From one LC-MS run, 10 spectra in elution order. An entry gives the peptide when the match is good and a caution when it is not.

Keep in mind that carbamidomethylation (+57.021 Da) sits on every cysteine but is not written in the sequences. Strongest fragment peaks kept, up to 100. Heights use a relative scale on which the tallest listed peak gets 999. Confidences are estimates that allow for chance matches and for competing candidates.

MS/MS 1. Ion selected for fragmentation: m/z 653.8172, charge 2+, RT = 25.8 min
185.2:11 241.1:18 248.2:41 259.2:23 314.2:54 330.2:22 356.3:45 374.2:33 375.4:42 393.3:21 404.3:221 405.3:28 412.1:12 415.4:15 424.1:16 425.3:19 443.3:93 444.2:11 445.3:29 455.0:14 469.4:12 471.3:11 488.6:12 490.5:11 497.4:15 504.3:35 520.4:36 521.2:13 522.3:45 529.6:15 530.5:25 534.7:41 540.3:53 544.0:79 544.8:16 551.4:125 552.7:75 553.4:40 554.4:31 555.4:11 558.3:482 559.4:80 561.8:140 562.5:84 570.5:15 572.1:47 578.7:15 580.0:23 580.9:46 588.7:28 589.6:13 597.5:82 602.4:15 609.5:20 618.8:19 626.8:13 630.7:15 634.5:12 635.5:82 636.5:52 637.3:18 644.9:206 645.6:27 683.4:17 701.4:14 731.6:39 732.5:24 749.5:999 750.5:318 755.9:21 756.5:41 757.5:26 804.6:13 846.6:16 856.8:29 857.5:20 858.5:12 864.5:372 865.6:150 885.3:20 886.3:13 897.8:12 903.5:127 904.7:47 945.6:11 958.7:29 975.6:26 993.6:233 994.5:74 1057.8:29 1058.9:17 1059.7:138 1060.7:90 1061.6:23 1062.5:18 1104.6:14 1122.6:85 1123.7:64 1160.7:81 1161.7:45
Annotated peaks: {"y2 +TQ": 248.2, "y3 +R": 404.3, "y4 +F": 551.4, "y6 +PT": 749.5, "y6²⁺": 375.4, "y7 +D": 864.5, "y8 +E": 993.6, "y9 +E": 1122.6, "y9²⁺": 561.8, "y10²⁺ +A": 597.5, "b3 +LAE": 314.2, "b4 +E": 443.3, "b5 +D": 558.3, "b7 +PT": 756.5, "b8 +F": 903.5, "b9 +R": 1059.7, "b10 +T": 1160.7, "b5-H2O": 540.3, "parent-H2O²⁺": 644.9, "y3 iso1": 405.3, "b4 iso1": 444.2, "b5 iso1": 559.4, "y6 iso1": 750.5, "b7 iso1": 757.5, "y7 iso1": 865.6, "b8 iso1": 904.7, "y8 iso1": 994.5, "b9 iso1": 1060.7, "y9 iso1": 1123.7, "b10 iso1": 1161.7}
Proposed peptides:
1) LAEEDPTFRTQ - 0.99
Organism: Bacillus subtilis | Precursor neutral mass: 1305.620 Da | Peptide ends: one end was not made by the enzyme

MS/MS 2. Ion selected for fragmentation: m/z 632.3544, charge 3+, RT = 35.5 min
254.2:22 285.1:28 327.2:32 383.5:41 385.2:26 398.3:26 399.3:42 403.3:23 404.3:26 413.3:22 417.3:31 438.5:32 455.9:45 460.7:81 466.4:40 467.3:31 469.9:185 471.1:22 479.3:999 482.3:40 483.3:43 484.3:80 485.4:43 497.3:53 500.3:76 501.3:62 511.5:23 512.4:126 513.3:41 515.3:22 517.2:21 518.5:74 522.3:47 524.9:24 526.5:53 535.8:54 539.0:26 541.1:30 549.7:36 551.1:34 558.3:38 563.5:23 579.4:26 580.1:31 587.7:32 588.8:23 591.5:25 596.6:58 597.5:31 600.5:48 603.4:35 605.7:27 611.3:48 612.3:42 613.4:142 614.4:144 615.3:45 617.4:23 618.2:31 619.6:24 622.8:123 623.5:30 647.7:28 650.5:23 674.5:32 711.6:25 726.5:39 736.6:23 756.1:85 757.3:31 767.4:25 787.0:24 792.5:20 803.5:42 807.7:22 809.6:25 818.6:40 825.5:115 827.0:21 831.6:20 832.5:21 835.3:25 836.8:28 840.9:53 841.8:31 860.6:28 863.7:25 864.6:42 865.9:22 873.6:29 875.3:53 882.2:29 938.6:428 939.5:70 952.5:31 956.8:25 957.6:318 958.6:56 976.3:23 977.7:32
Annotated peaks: {"y5": 603.4, "y6 +A": 674.5, "y7 +E": 803.5, "y8 +G": 860.6, "y9 +P": 957.6, "y9²⁺": 479.3, "y18³⁺": 613.4, "b5": 417.3, "b9": 825.5, "b10 +L": 938.6, "b10²⁺": 469.9, "b10-H2O²⁺": 460.7, "b10 iso1": 939.5, "y9 iso1": 958.6}
Proposed peptides:
1) GSGSKPTPLLPGEAETILK - 0.99
Organism: Bacillus subtilis | Precursor neutral mass: 1894.041 Da | Peptide ends: one end was not made by the enzyme

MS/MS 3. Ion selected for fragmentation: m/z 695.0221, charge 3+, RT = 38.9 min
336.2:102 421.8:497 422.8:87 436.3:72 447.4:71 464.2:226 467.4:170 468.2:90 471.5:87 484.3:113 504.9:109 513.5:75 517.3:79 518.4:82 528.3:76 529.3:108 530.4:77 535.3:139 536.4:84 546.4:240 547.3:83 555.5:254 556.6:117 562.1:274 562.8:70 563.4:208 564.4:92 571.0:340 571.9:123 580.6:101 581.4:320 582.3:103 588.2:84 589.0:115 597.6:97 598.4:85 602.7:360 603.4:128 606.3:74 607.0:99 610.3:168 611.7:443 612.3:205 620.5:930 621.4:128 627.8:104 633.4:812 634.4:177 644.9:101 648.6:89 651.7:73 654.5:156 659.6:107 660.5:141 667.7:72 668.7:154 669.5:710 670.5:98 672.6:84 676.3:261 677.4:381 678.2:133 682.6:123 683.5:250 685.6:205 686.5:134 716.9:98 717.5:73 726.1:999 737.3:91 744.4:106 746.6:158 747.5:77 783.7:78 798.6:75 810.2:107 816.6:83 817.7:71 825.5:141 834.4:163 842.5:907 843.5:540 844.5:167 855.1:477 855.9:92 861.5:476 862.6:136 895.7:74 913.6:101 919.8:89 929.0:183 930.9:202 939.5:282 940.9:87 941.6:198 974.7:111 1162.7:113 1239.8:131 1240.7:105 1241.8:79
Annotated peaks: {"y5": 633.4, "y6 +I": 746.6, "y7 +D": 861.5, "y8 +L": 974.7, "y13²⁺": 737.3, "y16²⁺ +TSQ": 895.7, "b5": 610.3, "b8²⁺ +PAD": 447.4, "b9²⁺ +D": 504.9, "b10²⁺ +T": 555.5, "b11²⁺ +L": 611.7, "b12²⁺ +D": 669.5, "b13²⁺ +I": 726.1, "b4-H2O": 464.2, "y5 iso1": 634.4, "y6 iso1": 747.5, "y7 iso1": 862.6}
Proposed peptides:
1) RHTSQPADDTLDIPTFLR - 0.99
Organism: Bacillus subtilis | Precursor neutral mass: 2082.044 Da | Peptide ends: one end was not made by the enzyme

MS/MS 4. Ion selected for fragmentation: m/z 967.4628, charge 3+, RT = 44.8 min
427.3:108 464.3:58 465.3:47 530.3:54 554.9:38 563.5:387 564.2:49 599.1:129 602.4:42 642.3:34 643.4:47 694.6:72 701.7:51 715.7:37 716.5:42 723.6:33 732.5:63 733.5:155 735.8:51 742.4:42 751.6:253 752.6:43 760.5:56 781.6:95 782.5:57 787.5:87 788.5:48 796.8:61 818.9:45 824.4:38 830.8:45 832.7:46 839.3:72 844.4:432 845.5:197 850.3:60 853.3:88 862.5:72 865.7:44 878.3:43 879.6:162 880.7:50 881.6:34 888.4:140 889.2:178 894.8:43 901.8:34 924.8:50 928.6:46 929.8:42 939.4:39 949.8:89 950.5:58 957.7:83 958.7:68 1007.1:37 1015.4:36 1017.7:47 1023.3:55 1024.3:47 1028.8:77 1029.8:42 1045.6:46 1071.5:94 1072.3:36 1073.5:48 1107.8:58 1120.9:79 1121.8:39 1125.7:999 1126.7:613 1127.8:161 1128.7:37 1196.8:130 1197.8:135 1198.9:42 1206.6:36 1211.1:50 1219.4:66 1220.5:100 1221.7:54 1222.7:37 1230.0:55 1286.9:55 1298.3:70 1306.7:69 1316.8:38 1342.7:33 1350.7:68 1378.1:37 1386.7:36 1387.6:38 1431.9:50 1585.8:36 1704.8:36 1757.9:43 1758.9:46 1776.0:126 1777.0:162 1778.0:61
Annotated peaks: {"y4": 464.3, "y7 +SVH": 787.5, "y8 +G": 844.4, "y9 +L": 957.7, "y11 +PA": 1125.7, "y11²⁺": 563.5, "y12 +A": 1196.8, "y12²⁺": 599.1, "y19²⁺": 1007.1, "y20²⁺ +E": 1071.5, "b7": 888.4, "b8 +R(cit)": 1045.6, "b10²⁺ +TG": 602.4, "b11 +I": 1316.8, "b12 +D": 1431.9, "b12²⁺": 716.5, "b14 +CL": 1704.8, "b14²⁺": 853.3, "b15 +A": 1776.0, "b22²⁺": 1219.4, "y11-H2O": 1107.8, "b5-H2O": 642.3, "b6-NH3": 742.4, "b15-H2O": 1757.9, "b15-H2O²⁺": 879.6, "y7 iso1": 788.5, "y8 iso1": 845.5, "y11 iso1": 1126.7, "b15-H2O iso1": 1758.9, "b15 iso1": 1777.0}
Proposed peptides:
1) ECQELVER(cit)TGIDCLAPALGSVHGPYK - 0.55
2) ECQ(deam)ELVERTGIDCLAPALGSVHGPYK - 0.25
The doubt is over which residue is modified.
Organism: Bacillus subtilis | Precursor neutral mass: 2899.367 Da

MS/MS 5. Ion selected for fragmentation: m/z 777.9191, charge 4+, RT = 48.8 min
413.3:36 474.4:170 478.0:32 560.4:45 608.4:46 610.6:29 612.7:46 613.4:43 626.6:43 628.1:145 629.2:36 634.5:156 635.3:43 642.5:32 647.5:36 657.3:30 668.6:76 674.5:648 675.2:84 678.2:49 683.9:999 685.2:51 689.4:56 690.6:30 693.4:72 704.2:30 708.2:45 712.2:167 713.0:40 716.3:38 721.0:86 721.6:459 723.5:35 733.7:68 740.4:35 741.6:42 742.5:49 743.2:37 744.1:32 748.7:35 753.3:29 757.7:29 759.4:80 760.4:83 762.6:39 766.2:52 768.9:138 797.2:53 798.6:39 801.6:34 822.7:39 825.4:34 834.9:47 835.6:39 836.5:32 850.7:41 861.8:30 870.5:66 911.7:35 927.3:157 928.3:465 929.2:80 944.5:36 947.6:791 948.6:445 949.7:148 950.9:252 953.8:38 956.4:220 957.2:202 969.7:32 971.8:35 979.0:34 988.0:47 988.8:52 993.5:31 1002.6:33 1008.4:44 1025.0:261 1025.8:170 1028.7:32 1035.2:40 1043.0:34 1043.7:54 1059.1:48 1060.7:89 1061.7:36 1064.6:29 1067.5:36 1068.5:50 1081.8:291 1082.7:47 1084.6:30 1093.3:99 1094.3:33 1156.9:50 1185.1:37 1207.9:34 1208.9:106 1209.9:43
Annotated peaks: {"y5": 608.4, "y7 +EI": 850.7, "y8 +P": 947.6, "y8²⁺": 474.4, "y9 +L": 1060.7, "y16³⁺": 634.5, "b8": 798.6, "b12": 1208.9, "b17²⁺": 928.3, "b18²⁺ +G": 956.4, "b19²⁺ +H": 1025.0, "b19³⁺": 683.9, "b20²⁺ +L": 1081.8, "y6 or b20³⁺": 721.6, "b26³⁺ or y16²⁺": 950.9, "y8 iso1": 948.6, "y9 iso1": 1061.7, "b12 iso1": 1209.9}
Proposed peptides:
1) GRVSQ(deam)VLGPVVDVRFEDGHLPEIYNAIK - 0.65
Precursor neutral mass: 3107.647 Da

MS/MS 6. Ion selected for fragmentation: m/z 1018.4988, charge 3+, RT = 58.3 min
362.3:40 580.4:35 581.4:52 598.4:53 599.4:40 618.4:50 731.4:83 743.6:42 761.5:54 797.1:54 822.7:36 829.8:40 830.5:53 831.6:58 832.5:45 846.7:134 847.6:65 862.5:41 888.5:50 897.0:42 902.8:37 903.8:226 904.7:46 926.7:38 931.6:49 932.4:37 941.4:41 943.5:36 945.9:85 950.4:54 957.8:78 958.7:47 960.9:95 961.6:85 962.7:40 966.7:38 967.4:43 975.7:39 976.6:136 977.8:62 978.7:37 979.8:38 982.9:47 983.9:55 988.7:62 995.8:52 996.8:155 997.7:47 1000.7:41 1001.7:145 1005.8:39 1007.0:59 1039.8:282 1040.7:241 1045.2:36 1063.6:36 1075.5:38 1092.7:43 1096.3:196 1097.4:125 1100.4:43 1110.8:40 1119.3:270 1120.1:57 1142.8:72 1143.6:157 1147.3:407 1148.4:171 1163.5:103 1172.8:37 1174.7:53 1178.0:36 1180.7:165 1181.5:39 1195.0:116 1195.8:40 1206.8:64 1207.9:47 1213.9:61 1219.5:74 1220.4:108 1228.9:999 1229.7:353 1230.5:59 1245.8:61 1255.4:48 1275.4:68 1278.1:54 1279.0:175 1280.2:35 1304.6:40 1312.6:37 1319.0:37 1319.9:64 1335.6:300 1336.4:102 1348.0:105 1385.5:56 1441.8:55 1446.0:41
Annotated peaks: {"y6": 618.4, "y17²⁺": 960.9, "y18²⁺ +A": 996.8, "y19²⁺ +S": 1039.8, "y20²⁺ +I": 1096.3, "y20³⁺": 731.4, "y21²⁺ +T": 1147.3, "y22²⁺ +Y": 1228.9, "y23²⁺ +V": 1278.1, "y24²⁺ +N": 1335.6, "b6": 598.4, "b7 +Y": 761.5, "b8 +T": 862.5, "y15²⁺ or y23-H2O³⁺": 846.7, "y16²⁺ or b17²⁺": 903.8}
Proposed peptides:
1) LGDVNVYTISADLPFAQ(deam)ARWCGAN(deam)GIDK - 0.70
Precursor neutral mass: 3052.475 Da

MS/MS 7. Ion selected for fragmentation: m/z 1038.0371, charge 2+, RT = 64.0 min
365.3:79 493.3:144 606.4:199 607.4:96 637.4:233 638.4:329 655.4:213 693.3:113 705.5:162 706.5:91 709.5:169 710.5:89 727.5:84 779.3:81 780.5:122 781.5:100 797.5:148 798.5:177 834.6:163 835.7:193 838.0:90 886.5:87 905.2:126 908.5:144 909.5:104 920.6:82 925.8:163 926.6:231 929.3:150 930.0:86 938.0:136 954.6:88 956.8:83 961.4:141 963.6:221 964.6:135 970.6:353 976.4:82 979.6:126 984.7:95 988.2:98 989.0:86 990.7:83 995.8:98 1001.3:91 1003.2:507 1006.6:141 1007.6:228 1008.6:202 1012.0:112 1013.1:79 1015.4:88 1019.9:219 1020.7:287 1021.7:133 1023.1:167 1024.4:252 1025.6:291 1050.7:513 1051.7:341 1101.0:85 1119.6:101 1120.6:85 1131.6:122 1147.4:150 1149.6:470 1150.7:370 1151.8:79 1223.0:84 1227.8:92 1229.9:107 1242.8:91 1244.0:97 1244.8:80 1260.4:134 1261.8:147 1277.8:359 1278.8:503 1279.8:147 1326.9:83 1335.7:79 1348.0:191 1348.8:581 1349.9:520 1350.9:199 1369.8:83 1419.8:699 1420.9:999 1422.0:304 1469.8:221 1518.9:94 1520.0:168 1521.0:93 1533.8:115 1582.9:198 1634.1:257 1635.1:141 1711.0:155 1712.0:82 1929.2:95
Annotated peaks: {"y3 +FAK": 365.3, "y4 +Q": 493.3, "y5 +L": 606.4, "y6 +V": 705.5, "y7 +E": 834.6, "y8 +E": 963.6, "y9 +S": 1050.7, "y10 +V": 1149.6, "y11 +Q": 1277.8, "y12 +A": 1348.8, "y13 +A": 1419.8, "y14 +V": 1518.9, "y15 +N(deam)": 1634.1, "b7": 727.5, "b8 +A": 798.5, "b9 +Q": 926.6, "b10 +V": 1025.6, "b14": 1469.8, "b15 +L": 1582.9, "b16 +Q": 1711.0, "b18 +FA": 1929.2, "b6-H2O": 638.4, "b7-H2O": 709.5, "b8-H2O": 780.5, "b9-H2O": 908.5, "b10-H2O": 1007.6, "y5 iso1": 607.4, "y6 iso1": 706.5, "y8 iso1": 964.6, "y9 iso1": 1051.7, "y10 iso1": 1150.7, "y12 iso1": 1349.9, "y15 iso1": 1635.1, "b16 iso1": 1712.0}
Proposed peptides:
1) EAQLN(deam)VAAQVSEEVLQFAK - 0.45
2) EAQLNVAAQ(deam)VSEEVLQFAK - 0.25
3) EAQ(deam)LNVAAQVSEEVLQFAK - 0.10
The doubt is over which residue is modified.
Organism: Bacillus subtilis | Precursor neutral mass: 2074.060 Da

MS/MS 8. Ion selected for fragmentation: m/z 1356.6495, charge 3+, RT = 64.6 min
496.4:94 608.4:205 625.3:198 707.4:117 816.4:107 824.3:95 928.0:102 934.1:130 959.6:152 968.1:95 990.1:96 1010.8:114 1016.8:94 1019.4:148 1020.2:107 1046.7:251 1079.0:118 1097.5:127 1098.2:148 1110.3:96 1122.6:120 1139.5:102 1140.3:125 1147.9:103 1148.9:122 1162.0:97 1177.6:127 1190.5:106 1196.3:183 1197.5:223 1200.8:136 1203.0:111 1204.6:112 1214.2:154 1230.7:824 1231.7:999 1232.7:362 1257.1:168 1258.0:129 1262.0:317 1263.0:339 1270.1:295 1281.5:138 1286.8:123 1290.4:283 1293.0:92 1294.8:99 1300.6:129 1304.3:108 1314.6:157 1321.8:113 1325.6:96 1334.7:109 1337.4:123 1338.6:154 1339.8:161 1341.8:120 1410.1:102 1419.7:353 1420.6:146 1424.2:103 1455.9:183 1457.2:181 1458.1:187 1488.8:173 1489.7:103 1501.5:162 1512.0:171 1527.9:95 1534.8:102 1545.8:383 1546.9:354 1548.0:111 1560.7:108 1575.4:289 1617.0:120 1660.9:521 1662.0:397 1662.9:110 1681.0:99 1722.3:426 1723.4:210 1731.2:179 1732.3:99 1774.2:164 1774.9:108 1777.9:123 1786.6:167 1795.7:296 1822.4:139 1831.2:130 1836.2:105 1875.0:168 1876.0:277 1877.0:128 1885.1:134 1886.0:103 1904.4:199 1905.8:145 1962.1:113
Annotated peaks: {"y5": 608.4, "y6 +V": 707.4, "y9 +PIE": 1046.7, "y11 +PS": 1230.7, "y13 +EE": 1488.8, "y14 +G": 1545.8, "y15 +N(deam)": 1660.9, "y17 +TL": 1875.0, "y30²⁺": 1722.3, "y33²⁺ +PVE": 1885.1, "b5": 496.4, "b6 +E": 625.3, "b10": 1122.6, "b13 +YGI": 1455.9, "b17²⁺": 959.6, "b21²⁺": 1204.6, "b22²⁺ +N(deam)": 1262.0, "b25²⁺ +GEE": 1419.7, "b27²⁺ +PS": 1512.0, "b28²⁺ +P": 1560.7, "b29²⁺ +I": 1617.0, "b31²⁺ +EV": 1731.2, "b32²⁺ +E": 1795.7, "b33²⁺ +A": 1831.2, "b34²⁺ +F": 1904.4, "y12-H2O": 1341.8, "y13 iso1": 1489.7, "y14 iso1": 1546.9, "y15 iso1": 1662.0}
Proposed peptides:
1) GLEPVEPREDYGIAEN(deam)FLYTLN(deam)GEEPSPIEVEAFNK - 0.85
Organism: Bacillus subtilis | Precursor neutral mass: 4066.927 Da

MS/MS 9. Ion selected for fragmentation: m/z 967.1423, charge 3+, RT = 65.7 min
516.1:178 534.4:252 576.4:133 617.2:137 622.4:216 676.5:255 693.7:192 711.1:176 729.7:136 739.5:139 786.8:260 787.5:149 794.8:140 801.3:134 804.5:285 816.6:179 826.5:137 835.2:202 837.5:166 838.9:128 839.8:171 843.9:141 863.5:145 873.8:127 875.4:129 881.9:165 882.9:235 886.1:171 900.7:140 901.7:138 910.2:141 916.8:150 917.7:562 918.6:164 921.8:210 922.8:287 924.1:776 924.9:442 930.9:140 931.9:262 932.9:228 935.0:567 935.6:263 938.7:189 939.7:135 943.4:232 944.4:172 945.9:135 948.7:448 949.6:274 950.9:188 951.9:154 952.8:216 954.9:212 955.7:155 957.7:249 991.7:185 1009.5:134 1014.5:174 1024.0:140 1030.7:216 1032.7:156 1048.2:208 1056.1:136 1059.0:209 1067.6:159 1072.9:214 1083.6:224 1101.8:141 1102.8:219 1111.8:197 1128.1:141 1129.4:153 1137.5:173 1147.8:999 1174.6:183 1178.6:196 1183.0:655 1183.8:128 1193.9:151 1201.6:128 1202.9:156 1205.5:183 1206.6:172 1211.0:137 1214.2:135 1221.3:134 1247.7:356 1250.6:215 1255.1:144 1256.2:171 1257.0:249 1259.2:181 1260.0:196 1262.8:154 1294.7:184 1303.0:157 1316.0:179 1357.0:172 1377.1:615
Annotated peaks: {"y4": 534.4, "y6 +AA": 676.5, "y7 +Q": 804.5, "y8 +L": 917.7, "y9 +I": 1030.7, "y10 +A": 1101.8, "b6": 576.4, "b8 +FN": 837.5, "b11 +LNN": 1178.6, "b13²⁺ +LE": 711.1, "b15²⁺ +FT": 835.2, "b17²⁺ +Q(deam)A": 935.0, "b18²⁺ +I": 991.7, "b19²⁺ +L": 1048.2, "b21²⁺ +QA": 1147.8, "b22²⁺ +A": 1183.0, "b23²⁺ +E": 1247.7, "b25²⁺ +EE": 1377.1, "y8 iso1": 918.6}
Proposed peptides:
1) GYAVGQFNLNNLEFTQ(deam)AILQAAEEEK picked at isotope +1 - 0.40
2) GYAVGQFNLN(deam)NLEFTQAILQAAEEEK picked at isotope +1 - 0.30
Precursor neutral mass: 2898.405 Da (M+1 peak)

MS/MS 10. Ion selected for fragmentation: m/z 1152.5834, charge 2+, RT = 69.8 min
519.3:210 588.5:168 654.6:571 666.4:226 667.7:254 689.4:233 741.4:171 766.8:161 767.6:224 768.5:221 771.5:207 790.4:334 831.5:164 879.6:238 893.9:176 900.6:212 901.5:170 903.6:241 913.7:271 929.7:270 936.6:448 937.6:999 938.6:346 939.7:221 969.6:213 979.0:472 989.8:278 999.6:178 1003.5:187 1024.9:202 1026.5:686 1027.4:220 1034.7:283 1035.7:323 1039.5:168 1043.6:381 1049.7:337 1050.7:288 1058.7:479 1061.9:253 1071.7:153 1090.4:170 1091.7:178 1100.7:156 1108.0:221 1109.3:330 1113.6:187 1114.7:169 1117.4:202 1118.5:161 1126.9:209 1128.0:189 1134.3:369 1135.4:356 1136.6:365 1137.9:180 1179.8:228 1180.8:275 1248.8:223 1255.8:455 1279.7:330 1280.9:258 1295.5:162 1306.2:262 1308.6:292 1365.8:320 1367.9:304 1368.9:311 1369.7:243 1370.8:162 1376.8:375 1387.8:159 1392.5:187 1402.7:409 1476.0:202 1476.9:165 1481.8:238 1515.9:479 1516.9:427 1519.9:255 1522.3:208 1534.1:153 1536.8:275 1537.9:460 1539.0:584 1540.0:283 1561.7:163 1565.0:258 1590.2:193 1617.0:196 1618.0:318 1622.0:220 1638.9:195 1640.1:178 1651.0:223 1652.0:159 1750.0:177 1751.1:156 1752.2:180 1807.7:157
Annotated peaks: {"y5": 519.3, "y6 +F": 666.4, "y9 +GN(deam)V": 937.6, "y11 +EI": 1179.8, "y12 +E": 1308.6, "y13 +G": 1365.8, "y15 +GD": 1537.9, "y16 +I": 1651.0, "y17 +V": 1750.0, "b6": 654.6, "b7 +I": 767.6, "b13": 1367.9, "b16 +GN(deam)V": 1638.9, "y15-H2O": 1519.9, "b16-NH3": 1622.0, "y9 iso1": 938.6, "b13 iso1": 1368.9, "y16 iso1": 1652.0, "y17 iso1": 1751.1}
Proposed peptides:
1) DVLQVVIGDGEEIGN(deam)VFTSSPK - 0.70
Precursor neutral mass: 2303.152 Da

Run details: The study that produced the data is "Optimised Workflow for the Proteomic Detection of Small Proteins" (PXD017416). organism=Bacillus subtilis subsp. subtilis str. 168. Recorded for this sample: strain: 168 trp+; material: cells (intracellular proteins); extract: Lys-C digest; method: LTQ Orbitrap Elite, CID. These are CID spectra. Expect fragment mass errors of up to 0.5 m/z.